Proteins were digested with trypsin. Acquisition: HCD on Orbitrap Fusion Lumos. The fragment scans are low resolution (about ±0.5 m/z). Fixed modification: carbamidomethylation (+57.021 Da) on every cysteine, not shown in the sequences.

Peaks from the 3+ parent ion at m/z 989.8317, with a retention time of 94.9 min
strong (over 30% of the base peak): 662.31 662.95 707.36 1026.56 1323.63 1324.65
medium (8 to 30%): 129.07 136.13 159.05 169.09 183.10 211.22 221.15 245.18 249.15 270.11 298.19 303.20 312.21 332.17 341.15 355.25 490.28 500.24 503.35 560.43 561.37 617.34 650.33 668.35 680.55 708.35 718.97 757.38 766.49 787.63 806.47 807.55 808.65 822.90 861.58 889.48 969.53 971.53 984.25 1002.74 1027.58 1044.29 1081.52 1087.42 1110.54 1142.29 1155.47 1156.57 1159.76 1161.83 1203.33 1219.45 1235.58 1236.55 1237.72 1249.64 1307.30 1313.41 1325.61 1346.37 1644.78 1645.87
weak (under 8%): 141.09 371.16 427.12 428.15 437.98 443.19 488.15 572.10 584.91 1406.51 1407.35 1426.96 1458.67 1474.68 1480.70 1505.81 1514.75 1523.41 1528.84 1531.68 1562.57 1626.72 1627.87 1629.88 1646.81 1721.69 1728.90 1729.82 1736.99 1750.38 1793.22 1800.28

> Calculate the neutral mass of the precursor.
Subtract 1.00728 from the m/z and multiply the result by 3: 2966.473 Da.

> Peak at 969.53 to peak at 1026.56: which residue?
The separation is 57.03, consistent with glycine (G) at residue mass 57.02.

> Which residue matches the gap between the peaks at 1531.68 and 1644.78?
Taking the difference yields 113.10, in agreement with leucine or isoleucine (L/I), residue mass 113.08.

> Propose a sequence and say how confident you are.
YLGPQDLKELGDDSLPAEGYVGFSLGAR
P(correct): 99%
Could also be: -

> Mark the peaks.
136.13 = Imm-Y; 249.15 = a2; 303.20 = y3; 503.35 = y5; 650.33 = y6; 662.31 = y13++; 707.36 = y7; 718.97 = y14++; 757.38 = b14-H2O++; 766.49 = b14++; 806.47 = y8; 807.55 = y8 13C; 822.90 = b15++; 969.53 = y9; 971.53 = b18++; 1026.56 = y10; 1027.58 = y10 13C; 1081.52 = b20++; 1155.47 = y11; 1159.76 = b22++; 1323.63 = y13; 1324.65 = y13 13C; 1346.37 = y26++; 1505.81 = y15-H2O; 1514.75 = b14-NH3; 1531.68 = b14; 1626.72 = b15-H2O; 1627.87 = b15-H2O 13C; 1644.78 = b15; 1645.87 = b15 13C